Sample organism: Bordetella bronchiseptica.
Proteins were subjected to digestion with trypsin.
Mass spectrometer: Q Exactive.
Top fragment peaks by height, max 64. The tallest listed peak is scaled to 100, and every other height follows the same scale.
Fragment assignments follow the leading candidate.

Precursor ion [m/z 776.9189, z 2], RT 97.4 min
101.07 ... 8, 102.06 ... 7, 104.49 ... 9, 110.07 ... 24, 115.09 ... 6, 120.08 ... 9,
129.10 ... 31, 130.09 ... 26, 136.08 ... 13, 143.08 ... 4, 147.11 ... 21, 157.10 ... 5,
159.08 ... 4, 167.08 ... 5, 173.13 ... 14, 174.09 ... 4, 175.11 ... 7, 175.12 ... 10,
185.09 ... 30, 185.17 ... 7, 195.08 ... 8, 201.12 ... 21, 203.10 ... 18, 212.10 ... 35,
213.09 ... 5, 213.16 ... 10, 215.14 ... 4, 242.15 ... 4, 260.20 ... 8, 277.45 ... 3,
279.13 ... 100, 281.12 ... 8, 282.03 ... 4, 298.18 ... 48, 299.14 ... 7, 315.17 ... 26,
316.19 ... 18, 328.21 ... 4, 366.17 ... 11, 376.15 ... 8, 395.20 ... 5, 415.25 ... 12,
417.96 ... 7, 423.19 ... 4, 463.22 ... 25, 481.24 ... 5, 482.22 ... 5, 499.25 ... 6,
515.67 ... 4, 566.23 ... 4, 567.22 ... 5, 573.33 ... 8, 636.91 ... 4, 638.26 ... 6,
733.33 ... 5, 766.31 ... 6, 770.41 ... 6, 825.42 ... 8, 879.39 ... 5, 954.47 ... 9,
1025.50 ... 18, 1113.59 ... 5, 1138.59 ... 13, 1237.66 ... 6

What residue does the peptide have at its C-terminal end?
K (lysine).

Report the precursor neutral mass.
1551.823 Da [(m/z − 1.00728) × 2].

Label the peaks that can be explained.
101.07	immonium Q
102.06	immonium E
110.07	immonium H
129.10	y(1)-H2O+
130.09	y(1)-NH3+
147.11	y(1)+
175.11	a(2)+
185.09	b(2)-H2O+
203.10	b(2)+
260.20	y(2)+
298.18	b(3)-H2O+
316.19	b(3)+
415.25	b(4)+
573.33	y(5)+
825.42	y(7)+
954.47	y(8)+
1025.50	y(9)+
1138.59	y(10)+
1237.66	y(11)+

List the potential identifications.
TTLVIAEHDNAQLK
Match probability: 0.99

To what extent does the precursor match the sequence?
m/z calculated: 776.9201. Resulting error: -1.6 ppm.